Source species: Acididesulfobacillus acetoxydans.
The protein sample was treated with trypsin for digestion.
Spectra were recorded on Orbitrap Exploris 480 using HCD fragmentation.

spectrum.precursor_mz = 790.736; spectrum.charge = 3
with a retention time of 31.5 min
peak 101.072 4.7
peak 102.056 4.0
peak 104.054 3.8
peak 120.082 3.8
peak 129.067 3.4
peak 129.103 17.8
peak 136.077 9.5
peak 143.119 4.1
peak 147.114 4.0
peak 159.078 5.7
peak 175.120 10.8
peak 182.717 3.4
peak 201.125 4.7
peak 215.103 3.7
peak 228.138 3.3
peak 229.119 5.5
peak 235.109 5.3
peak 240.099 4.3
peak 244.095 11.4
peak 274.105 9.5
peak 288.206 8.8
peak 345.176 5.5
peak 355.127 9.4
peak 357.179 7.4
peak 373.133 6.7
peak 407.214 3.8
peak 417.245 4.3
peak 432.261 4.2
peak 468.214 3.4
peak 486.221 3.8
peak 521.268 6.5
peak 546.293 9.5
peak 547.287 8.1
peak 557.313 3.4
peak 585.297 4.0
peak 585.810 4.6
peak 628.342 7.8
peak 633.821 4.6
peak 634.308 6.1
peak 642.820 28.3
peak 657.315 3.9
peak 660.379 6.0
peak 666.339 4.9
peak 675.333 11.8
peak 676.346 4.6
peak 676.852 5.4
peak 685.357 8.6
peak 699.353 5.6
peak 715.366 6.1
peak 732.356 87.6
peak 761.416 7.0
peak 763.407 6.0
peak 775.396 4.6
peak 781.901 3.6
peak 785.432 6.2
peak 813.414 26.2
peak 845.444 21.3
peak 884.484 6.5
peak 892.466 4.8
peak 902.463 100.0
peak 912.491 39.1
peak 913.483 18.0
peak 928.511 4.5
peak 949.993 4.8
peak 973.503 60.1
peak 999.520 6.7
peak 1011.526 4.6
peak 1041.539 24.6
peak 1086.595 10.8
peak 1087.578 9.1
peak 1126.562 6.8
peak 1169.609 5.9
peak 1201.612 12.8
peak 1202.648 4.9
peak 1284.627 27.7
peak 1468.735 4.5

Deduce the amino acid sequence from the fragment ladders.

The precursor sits at m/z 790.736 with charge 3+, so the neutral mass is 2369.186 Da.

y ladder, starting at 19.018 for water plus a proton, read from the C-terminus:
y1 175.120: +156.102 = R
y2 288.206: +113.086 = L/I
y3 417.245: +129.039 = E
y4 546.293: +129.048 = E
y5 675.333: +129.040 = E
y6 732.356: +57.023 = G
y7 845.444: +113.088 = L/I
y8 902.463: +57.019 = G
y9 973.503: +71.040 = A
y10 1086.595: +113.092 = L/I
y11 1201.612: +115.017 = D
MH+ minus the last y ion: 1168.58 = an open gap

The b series goes from the N-terminus, and its starting value is a proton (1.007):
b2 159.078: +158.071 = possibly A + S, or G + T (order not shown)
b3 274.105: +115.027 = D
b 628.342: +354.237 = an open gap
b 685.357: +57.015 = G
b 813.414: +128.057 = Q
b 912.491: +99.077 = V
b 1041.539: +129.048 = E
b 1169.609: +128.070 = Q
b 1284.627: +115.018 = D
b 1468.735: +184.108 = possibly A + L/I (order not shown)

Together the steps give (158.071 Da)D(354.237 Da)GQVEQDLAGLGEEELR, with each open stretch written as its mass. L is written for L/I.

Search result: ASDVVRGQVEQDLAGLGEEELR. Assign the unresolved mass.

158.071 Da is AS, whose residues add up to 158.069.
354.237 Da is VVR, whose residues add up to 354.238.
The peptide's calculated mass is 2369.182 Da.

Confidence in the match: 99%
Explained peaks: {"imm Q": 101.072, "imm E": 102.056, "int AG": 129.067, "b2": 159.078, "y1": 175.120, "int VE-CO": 201.125, "int DV": 215.103, "int VE": 229.119, "int QD": 244.095, "b3": 274.105, "y2": 288.206, "int QVE": 357.179, "b8++": 407.214, "y3": 417.245, "int EQDL": 486.221, "b10++": 521.268, "y4": 546.293, "b11++": 585.297, "b6": 628.342, "b12-H2O++": 633.821, "b12-NH3++": 634.308, "b12++": 642.820, "y5-H2O": 657.315, "y5": 675.333, "b7": 685.357, "b13++": 699.353, "y6": 732.356, "a8": 785.432, "b8": 813.414, "y7": 845.444, "y8": 902.463, "b9": 912.491, "y17++": 949.993, "y9": 973.503, "y18++": 999.520, "b10": 1041.539, "y10": 1086.595, "b11": 1169.609, "y11": 1201.612, "b12": 1284.627, "b14": 1468.735}